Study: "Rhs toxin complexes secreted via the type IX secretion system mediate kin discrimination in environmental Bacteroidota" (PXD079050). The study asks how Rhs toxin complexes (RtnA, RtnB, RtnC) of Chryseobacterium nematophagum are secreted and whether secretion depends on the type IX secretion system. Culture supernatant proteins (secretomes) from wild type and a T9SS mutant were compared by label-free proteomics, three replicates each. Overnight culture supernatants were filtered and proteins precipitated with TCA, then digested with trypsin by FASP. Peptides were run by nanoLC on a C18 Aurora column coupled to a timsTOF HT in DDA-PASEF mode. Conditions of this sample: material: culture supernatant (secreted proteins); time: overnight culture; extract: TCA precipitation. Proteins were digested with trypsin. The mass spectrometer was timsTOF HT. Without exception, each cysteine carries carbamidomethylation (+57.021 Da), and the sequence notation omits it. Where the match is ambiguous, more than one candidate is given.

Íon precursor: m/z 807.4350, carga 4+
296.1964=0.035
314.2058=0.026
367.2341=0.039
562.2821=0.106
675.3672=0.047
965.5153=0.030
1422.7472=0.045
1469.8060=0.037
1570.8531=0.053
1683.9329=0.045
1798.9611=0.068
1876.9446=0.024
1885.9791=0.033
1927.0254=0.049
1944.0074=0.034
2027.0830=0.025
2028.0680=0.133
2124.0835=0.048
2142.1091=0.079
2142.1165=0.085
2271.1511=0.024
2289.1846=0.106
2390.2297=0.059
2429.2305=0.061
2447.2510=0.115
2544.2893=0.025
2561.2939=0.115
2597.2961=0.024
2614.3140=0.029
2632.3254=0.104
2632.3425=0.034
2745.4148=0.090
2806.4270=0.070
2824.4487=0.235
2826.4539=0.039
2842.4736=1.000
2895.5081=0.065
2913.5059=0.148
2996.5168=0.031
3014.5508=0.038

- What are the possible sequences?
  1) LVTAPLANGTFNTQDLTLFKDYKLPSSSGK [0.99]

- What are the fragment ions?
  2842.4736 [y26]; 2824.4487 [y26-H2O]; 2913.5059 [y27]; 2028.0680 [y18]; 2447.2510 [y22]; 2561.2939 [y23]; 2289.1846 [y20]; 562.2821 [y6]; 2632.3254 [y24]; 2745.4148 [y25]; 2142.1091 [y19]; 1798.9611 [y16]; 2895.5081 [y27-H2O]; 2429.2305 [y22-H2O]; 2390.2297 [y21]; 1570.8531 [y14]; 1927.0254 [y17]; 2124.0835 [y19-H2O]; 675.3672 [y7]; 1683.9329 [y15]; 367.2341 [b4-H2O]; 3014.5508 [y28]; 1469.8060 [y13]; 296.1964 [b3-H2O]; 2996.5168 [y28-H2O]; 2614.3140 [y24-H2O]; 314.2058 [b3]; 2271.1511 [y20-H2O]

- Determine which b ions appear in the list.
  b3.

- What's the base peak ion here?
  For m/z 2842.4736, the assignment is y26: the last 26 residues (PLANGTFNTQDLTLFKDYKLPSSSGK), charge 1+.

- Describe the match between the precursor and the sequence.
  The error is +5.8 ppm relative to the theoretical m/z of 807.4303.